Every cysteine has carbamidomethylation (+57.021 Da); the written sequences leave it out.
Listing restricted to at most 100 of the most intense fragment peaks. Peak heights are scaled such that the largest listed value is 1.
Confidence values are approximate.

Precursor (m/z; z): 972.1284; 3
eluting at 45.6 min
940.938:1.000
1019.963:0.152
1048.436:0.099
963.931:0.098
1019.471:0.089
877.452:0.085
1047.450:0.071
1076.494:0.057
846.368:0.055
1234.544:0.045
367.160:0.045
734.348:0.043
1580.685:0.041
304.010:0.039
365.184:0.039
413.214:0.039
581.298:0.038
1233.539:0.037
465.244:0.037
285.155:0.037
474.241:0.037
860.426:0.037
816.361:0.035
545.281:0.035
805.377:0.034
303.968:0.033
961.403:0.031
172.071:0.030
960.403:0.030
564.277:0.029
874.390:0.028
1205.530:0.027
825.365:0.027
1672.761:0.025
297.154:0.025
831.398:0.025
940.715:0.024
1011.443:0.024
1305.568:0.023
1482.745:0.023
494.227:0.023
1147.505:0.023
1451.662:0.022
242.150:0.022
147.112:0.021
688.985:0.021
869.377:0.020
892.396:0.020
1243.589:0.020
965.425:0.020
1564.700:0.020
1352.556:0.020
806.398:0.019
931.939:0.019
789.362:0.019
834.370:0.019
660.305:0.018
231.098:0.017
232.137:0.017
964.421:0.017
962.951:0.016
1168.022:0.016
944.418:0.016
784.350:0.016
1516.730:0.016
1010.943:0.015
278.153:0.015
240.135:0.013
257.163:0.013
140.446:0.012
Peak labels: [(232.137, "y2+"), (474.241, "y6+"), (545.281, "y7+"), (660.305, "y8+"), (789.362, "y9+"), (846.368, "y10+"), (960.403, "y11+"), (1047.450, "y12+"), (1233.539, "y14+"), (1019.471, "y23++"), (172.071, "b2+"), (285.155, "b3+"), (413.214, "b4+"), (581.298, "b6+"), (877.452, "b9+"), (1243.589, "b13+"), (1482.745, "b16+"), (1010.943, "y23-NH3++"), (564.277, "b6-NH3+"), (860.426, "b9-NH3+"), (257.163, "a3+"), (240.135, "internal APA"), (297.154, "internal QPA"), (367.160, "internal PPGD"), (465.244, "internal PAPAQ"), (961.403, "y11+ isotope"), (1011.443, "y23-NH3++ isotope"), (1234.544, "y14+ isotope")]
First choice: GNLQPAPAQPPGDPAAQASVSNGEDAGGGAGR, 0.99
Theoretical neutral mass: 2913.3601 Da | Bonds covered: 16 of 31 | Source protein: Ubiquitin domain-containing protein UBFD1 (UBFD1, A0AAA9TAT3) | Location: 99-130 | Organism: Bos taurus | Measured neutral mass: 2913.363 Da
Apparently also in the isolation window: LAEQAERYDEM[+15.9949]VESMK (2+), giving y1+ 147.112, y2+ 278.153, y3+ 365.184, y4+ 494.227, y7+ 869.377, b9+ 1076.494, b13+ 1580.685

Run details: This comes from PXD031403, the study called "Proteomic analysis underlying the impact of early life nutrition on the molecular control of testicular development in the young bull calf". Species: Bos taurus. Recorded for this sample: material: testes parenchyma. Cleavage enzyme: trypsin. Instrument and fragmentation method: Q Exactive, HCD.